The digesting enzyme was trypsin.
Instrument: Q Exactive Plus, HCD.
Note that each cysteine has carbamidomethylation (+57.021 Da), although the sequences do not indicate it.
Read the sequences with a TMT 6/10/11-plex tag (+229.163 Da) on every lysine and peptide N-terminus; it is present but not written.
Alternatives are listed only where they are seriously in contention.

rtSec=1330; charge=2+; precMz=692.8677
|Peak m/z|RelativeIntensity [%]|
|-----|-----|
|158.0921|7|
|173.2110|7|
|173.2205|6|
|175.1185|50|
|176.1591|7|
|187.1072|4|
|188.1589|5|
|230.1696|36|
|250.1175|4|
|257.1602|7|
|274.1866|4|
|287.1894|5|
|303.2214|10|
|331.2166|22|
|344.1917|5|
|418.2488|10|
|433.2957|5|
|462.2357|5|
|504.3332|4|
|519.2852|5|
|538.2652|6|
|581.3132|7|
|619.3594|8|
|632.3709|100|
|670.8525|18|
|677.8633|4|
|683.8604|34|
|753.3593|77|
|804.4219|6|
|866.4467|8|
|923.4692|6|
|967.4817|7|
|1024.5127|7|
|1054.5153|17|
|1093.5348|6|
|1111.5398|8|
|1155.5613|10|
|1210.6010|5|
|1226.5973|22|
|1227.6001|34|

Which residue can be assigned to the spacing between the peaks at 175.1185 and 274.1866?
The gap equals 99.0681 and corresponds to valine (V), which has a residue mass of 99.0684.

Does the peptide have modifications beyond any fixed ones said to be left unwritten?
Nope.

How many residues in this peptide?
11 residues.

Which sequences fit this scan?
TSYGDLGTSVR
Reliability: almost certain, 99%

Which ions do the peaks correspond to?
y1 +R = 175.1185 | y2 +V = 274.1866 | y5 +GTS = 519.2852 | y6 +L = 632.3709 | y8 +GD = 804.4219 | y9 +Y = 967.4817 | y10 +S = 1054.5153 | b1 +T = 331.2166 | b2 +S = 418.2488 | b3 +Y = 581.3132 | b5 +GD = 753.3593 | b6 +L = 866.4467 | b7 +G = 923.4692 | b8 +T = 1024.5127 | b9 +S = 1111.5398 | b10 +V = 1210.6010 | y1-NH3 = 158.0921 | y2-NH3 = 257.1602 | y3-NH3 = 344.1917 | b9-H2O = 1093.5348 | a1 = 303.2214 | parent-H2O^2 = 683.8604 | SV internal = 187.1072 | tag ion = 230.1696

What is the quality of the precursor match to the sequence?
From the calculated m/z, 692.8671, an error of +0.8 ppm follows.